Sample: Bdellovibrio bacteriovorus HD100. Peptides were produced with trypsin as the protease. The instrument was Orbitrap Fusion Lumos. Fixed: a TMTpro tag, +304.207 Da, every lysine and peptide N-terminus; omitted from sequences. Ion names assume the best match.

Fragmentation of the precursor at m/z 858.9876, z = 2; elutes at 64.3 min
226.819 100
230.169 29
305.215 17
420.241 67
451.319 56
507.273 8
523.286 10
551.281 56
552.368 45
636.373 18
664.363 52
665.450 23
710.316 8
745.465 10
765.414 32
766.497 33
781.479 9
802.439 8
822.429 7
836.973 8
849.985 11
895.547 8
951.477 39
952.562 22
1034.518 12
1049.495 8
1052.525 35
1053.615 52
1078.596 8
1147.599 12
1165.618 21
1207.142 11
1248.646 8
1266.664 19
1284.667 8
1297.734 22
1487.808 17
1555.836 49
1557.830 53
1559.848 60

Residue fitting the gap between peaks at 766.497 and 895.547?
Observed difference: 129.050. Matching residue: glutamate (E). Residue mass: 129.043.

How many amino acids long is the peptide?
A total of 10 residues.

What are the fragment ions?
| m/z | ion |
|---|---|
| 305.215 | intact tag |
| 420.241 | b1 |
| 451.319 | y1 |
| 523.286 | a2 |
| 551.281 | b2 |
| 552.368 | y2 |
| 636.373 | a3 |
| 664.363 | b3 |
| 665.450 | y3 |
| 765.414 | b4 |
| 766.497 | y4 |
| 822.429 | b5 |
| 849.985 | precursor-H2O^2 |
| 895.547 | y5 |
| 951.477 | b6 |
| 952.562 | y6 |
| 1034.518 | b7-H2O |
| 1052.525 | b7 |
| 1053.615 | y7 |
| 1147.599 | b8-H2O |
| 1165.618 | b8 |
| 1248.646 | b9-H2O |
| 1266.664 | b9 |
| 1297.734 | y9 |

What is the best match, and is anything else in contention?
DMITGETLTK
Assignment confidence: 0.99
Runners-up: nothing close

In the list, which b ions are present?
b1, b2, b3, b4, b5, b6, b7, b8 and b9.

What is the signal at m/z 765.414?
The peak at m/z 765.414 belongs to b4, i.e. the first 4 residues (DMIT), charge 1+.

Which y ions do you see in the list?
y1, y2, y3, y4, y5, y6, y7 and y9.